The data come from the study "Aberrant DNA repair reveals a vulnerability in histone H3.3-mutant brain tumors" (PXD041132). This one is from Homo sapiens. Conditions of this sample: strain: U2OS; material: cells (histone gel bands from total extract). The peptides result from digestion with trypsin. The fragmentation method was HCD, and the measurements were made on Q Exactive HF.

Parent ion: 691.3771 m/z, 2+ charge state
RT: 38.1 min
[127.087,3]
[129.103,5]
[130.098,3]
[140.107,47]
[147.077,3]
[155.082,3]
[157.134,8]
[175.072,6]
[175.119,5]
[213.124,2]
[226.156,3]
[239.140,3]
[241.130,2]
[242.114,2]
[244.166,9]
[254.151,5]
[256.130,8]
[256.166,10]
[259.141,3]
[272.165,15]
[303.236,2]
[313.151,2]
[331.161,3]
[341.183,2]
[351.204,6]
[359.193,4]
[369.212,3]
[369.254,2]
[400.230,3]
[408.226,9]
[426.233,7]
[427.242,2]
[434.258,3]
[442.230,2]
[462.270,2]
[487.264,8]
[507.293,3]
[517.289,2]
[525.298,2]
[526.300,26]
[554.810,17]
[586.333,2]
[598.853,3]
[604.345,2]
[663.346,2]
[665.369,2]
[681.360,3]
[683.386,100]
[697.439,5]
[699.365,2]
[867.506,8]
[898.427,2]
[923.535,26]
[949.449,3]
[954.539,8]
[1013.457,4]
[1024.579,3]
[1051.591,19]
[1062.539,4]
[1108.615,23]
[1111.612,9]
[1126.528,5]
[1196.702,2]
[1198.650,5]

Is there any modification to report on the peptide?
Yes, the peptide is modified: propionylation on K7.

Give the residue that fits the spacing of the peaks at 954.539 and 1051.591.
Gap: 97.052 | Match: proline (P) | Residue mass: 97.053

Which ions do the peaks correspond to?
  175.119 y1 +R
  400.230 y3 +QP
  487.264 y4 +S
  586.333 y5 +V
  683.386 y6 +P
  867.506 y7 +K(prop)
  434.258 y7++
  954.539 y8 +S
  1051.591 y9 +P
  526.300 y9++
  1108.615 y10 +G
  554.810 y10++
  604.345 y11++ +V
  175.072 b2 +SS
  331.161 b4 +VG
  699.365 b7 +PSK(prop)
  665.369 y6-H2O
  517.289 y9-H2O++
  256.130 b3-H2O
  313.151 b4-H2O
  681.360 b7-H2O
  341.183 b7-H2O++
  147.077 a2
  127.087 internal-GP-CO
  155.082 internal-GP
  242.114 internal-GPS
  254.151 internal-VGP
  351.204 internal-PSK(prop)-H2O
  369.212 internal-PSK(prop)
  426.233 internal-GPSK(prop)

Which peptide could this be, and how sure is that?
* SSVGPSK(prop)PVSQPR [90%]

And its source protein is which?
Spindlin-1 (SPIN1, Q9Y657), residues 38 to 50.